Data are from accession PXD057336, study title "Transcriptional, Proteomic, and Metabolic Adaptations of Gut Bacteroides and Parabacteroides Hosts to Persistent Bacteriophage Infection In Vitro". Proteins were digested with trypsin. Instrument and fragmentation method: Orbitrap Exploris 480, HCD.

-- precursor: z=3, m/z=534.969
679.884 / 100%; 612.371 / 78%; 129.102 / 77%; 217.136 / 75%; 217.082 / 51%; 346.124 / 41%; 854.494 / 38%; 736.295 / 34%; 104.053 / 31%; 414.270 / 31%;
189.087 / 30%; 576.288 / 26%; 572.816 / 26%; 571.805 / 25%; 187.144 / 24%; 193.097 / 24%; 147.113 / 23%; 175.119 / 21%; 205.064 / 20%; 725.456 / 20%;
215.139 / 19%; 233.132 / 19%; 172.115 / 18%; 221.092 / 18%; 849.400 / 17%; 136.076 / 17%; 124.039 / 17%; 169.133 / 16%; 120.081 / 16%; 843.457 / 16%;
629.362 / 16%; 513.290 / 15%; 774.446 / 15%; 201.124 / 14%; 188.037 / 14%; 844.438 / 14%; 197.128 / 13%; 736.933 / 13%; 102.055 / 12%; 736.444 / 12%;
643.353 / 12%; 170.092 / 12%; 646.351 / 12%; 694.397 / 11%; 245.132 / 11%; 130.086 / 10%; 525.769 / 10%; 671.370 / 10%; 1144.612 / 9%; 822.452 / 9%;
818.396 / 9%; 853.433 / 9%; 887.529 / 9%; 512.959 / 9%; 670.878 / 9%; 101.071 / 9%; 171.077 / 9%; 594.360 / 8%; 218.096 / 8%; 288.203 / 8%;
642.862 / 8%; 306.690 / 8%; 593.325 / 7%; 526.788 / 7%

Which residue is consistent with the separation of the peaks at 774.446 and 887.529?
Taking the difference yields 113.083, in agreement with leucine or isoleucine (L/I), residue mass 113.084.

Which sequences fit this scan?
MITIEQLKDVKER (99%)

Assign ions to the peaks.
679.884 y11(2+) | 217.136 a2 | 104.053 imm. M | 572.816 y9(2+) | 175.119 y1 | 629.362 y10(2+) | 774.446 y6 | 102.055 imm. E | 646.351 y5 | 245.132 b2 | 671.370 y11-NH3(2+) | 887.529 y7 | 670.878 y11-H2O(2+) | 101.071 imm. Q
Probably mixed in: SEELPTPGLK (2+, m/z 535.79): 147.113 y1 | 217.082 b2 | 346.124 b3 | 414.270 y4 | 612.371 y6 | 725.456 y7 | 854.494 y8